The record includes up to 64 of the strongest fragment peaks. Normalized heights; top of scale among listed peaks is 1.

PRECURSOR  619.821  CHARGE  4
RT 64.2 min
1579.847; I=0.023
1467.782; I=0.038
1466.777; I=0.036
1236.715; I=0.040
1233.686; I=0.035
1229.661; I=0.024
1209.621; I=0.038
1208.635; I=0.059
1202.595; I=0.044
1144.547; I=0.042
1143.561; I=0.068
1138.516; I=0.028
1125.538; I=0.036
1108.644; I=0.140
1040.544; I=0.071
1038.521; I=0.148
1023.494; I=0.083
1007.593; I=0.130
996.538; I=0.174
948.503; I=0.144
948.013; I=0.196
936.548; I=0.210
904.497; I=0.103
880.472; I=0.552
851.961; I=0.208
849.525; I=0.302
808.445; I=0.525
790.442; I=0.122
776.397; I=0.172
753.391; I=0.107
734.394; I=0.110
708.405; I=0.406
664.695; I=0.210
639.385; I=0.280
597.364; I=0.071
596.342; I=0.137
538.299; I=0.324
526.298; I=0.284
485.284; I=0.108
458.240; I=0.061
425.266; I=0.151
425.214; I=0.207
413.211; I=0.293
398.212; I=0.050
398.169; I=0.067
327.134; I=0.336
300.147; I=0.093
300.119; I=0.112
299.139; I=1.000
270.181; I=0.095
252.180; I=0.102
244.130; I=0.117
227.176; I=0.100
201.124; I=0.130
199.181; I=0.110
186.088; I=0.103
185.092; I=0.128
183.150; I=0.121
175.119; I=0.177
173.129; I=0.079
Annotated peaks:
y3	413.211
y4	526.298
y5	639.385
y7	849.525
y7 2+	425.266
y8	936.548
y9	1007.593
y10	1108.644
y11	1236.715
y13	1466.777
y14	1579.847
y14 2+	790.442
y16 2+	904.497
y17 2+	948.013
y18 2+	996.538
y18 3+	664.695
b2	327.134
b3	398.169
a2	299.139
SP internal	185.092
LL-CO internal	199.181
LL internal	227.176
DK internal	244.130
PSD internal	300.119
y13 isotope	1467.782
Leading candidate: YYASPSDLLDDKTASPIILHEK
Assignment confidence: confident, 99%
Next best: none in contention
Calculated monoisotopic mass: 2475.2533 Da; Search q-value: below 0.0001; Protein: Mediator of RNA polymerase II transcription subunit 1 (Med1, Q925J9); Residues: 224-245; Observed mass: 2475.255 Da; Residues the ladder does not order: D7-L8, P16-I17, H20-K22

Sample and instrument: Sample source (organism): Mus musculus. Recorded for this sample: material: nuclear extract; extract: GFP-trap immunoprecipitate. The protease used was trypsin. The spectra come from Q Exactive HF-X, and fragmentation was by HCD.